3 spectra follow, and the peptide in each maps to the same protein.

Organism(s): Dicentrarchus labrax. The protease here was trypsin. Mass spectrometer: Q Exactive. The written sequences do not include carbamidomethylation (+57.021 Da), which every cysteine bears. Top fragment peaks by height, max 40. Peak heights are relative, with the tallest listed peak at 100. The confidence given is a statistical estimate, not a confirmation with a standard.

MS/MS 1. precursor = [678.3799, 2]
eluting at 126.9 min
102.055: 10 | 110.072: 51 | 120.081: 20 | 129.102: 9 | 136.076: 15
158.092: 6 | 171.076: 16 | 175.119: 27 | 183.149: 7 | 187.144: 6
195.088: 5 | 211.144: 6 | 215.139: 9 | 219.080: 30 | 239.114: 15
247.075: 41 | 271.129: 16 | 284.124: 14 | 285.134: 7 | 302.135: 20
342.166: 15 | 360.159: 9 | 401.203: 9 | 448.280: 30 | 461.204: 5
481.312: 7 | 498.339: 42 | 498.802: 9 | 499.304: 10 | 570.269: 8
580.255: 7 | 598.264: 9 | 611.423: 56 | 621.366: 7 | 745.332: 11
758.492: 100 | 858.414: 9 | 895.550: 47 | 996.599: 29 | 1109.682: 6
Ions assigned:
175.119: y1
498.339: y4
611.423: y5
758.492: y6
895.550: y7
448.280: y7++
996.599: y8
498.802: y8++
1109.682: y9
247.075: b2
360.159: b3
461.204: b4
598.264: b5
745.332: b6
858.414: b7
158.092: y1-NH3
481.312: y4-NH3
580.255: b5-H2O
219.080: a2
570.269: a5
183.149: internal LP-CO
187.144: internal LT-CO
211.144: internal LP
215.139: internal LT
239.114: internal TH
285.134: internal HF
110.072: imm H
120.081: imm F
499.304: y8++ isotope
Proposed peptides: {"DMLTHFLPIIR": 0.99}

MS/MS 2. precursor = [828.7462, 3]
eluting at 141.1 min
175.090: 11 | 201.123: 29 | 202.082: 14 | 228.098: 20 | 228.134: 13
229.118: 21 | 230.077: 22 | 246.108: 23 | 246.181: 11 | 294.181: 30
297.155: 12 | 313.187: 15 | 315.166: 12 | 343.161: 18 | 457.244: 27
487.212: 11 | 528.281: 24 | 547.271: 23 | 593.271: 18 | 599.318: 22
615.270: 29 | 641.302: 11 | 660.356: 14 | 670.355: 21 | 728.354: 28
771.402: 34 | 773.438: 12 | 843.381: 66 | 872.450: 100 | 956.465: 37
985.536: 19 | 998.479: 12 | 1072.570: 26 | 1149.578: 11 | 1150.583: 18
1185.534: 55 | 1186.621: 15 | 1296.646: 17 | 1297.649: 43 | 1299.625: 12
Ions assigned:
294.181: y2
457.244: y3
528.281: y4
599.318: y5
670.355: y6
771.402: y7
872.450: y8
985.536: y9
1072.570: y10
487.212: b4
615.270: b5
728.354: b6
843.381: b7
956.465: b8
1185.534: b10
593.271: b10++
641.302: b11-NH3++
175.090: a2
201.123: internal SI
202.082: internal NS
228.134: internal IN
229.118: internal LD
230.077: internal ND
297.155: internal LNS-H2O
315.166: internal LNS
343.161: internal DIN
Proposed peptides: {"AMFHQLDINDLNSITTAAAYFK": 0.99}

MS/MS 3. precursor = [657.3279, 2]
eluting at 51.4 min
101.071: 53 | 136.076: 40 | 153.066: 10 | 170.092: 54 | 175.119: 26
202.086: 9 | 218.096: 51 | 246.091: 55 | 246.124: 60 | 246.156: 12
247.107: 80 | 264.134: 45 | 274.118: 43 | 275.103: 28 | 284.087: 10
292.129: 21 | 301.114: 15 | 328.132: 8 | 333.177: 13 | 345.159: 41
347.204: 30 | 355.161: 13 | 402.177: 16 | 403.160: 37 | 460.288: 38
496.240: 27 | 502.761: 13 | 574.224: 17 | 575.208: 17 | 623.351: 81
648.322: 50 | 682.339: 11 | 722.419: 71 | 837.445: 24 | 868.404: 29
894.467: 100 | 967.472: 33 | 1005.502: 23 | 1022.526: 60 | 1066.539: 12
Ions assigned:
175.119: y1
246.156: y2
347.204: y3
460.288: y4
623.351: y5
722.419: y6
837.445: y7
894.467: y8
1022.526: y9
292.129: b2
1005.502: y9-NH3
502.761: y9-H2O++
274.118: b2-H2O
275.103: b2-NH3
402.177: b3-H2O
403.160: b3-NH3
574.224: b5-H2O
575.208: b5-NH3
101.071: a1
264.134: a2
648.322: precursor-H2O++
301.114: internal QGD
136.076: imm Y
Proposed peptides: {"QYQGDVYLTAR": 0.99}

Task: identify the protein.
carbonyl reductase (NADPH) (cbr1, A0A1L2DSA5).

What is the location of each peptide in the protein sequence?
QYQGDVYLTAR (26-36), AMFHQLDINDLNSITTAAAYFK (55-76), DMLTHFLPIIR (118-128).

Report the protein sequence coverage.
Covered: 44 of 275 residues = 16%.